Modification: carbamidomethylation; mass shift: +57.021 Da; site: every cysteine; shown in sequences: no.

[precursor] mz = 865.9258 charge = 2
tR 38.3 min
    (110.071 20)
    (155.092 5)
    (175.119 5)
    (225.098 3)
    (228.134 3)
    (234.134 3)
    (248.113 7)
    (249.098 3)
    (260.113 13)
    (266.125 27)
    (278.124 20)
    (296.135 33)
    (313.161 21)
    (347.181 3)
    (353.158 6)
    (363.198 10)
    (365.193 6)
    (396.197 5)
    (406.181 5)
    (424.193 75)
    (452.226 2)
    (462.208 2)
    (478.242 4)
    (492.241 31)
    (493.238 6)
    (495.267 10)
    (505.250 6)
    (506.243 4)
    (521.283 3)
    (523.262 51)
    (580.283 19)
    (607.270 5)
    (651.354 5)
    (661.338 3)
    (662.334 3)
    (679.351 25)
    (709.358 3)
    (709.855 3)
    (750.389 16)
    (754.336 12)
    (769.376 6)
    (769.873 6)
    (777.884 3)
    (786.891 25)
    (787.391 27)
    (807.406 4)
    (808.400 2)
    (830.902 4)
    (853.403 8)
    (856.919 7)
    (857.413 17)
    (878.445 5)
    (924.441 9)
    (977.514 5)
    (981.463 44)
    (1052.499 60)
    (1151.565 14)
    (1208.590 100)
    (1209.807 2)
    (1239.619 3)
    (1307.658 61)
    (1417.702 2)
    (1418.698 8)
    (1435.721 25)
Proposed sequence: ASHQVGVAGAVFDESTR, confident, 99%
Mods: none
Molecular formula: C73H115N23O26
Mass error: -0.8 ppm
Explained intensity: 90%
Source protein: Nucleoside diphosphate-linked moiety X motif 6 (NUDT6, P53370)
Position in protein: 140-156
Order not shown by the fragments: A1-S2, S15-T16
Peak assignments:
ion	m/z
immonium H	110.071
y(1)	175.119
internal SH	225.098
internal QV	228.134
internal HQ	266.125
b(3)-H2O	278.124
b(3)	296.135
internal SHQ	353.158
y(3)	363.198
internal HQV	365.193
a(4)	396.197
b(4)-H2O	406.181
b(4)	424.193
internal SHQV	452.226
y(4)	492.241
a(5)	495.267
b(5)-H2O	505.250
b(5)	523.262
b(6)	580.283
y(5)	607.270
a(7)	651.354
b(7)-H2O	661.338
b(7)	679.351
y(14)-H2O^2	709.358
y(14)-H2O^2 13C	709.855
b(8)	750.389
y(6)	754.336
y(15)-H2O^2	777.884
y(15)^2	786.891
y(15)^2 13C	787.391
b(9)	807.406
y(7)	853.403
parent-H2O^2	856.919
parent-NH3^2	857.413
b(10)	878.445
y(8)	924.441
b(11)	977.514
y(9)	981.463
y(10)	1052.499
y(11)	1151.565
y(12)	1208.590
b(13)	1239.619
y(13)	1307.658
y(14)-H2O	1417.702
y(14)-NH3	1418.698
y(14)	1435.721

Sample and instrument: Sample: Homo sapiens. Fragmentation mode: HCD.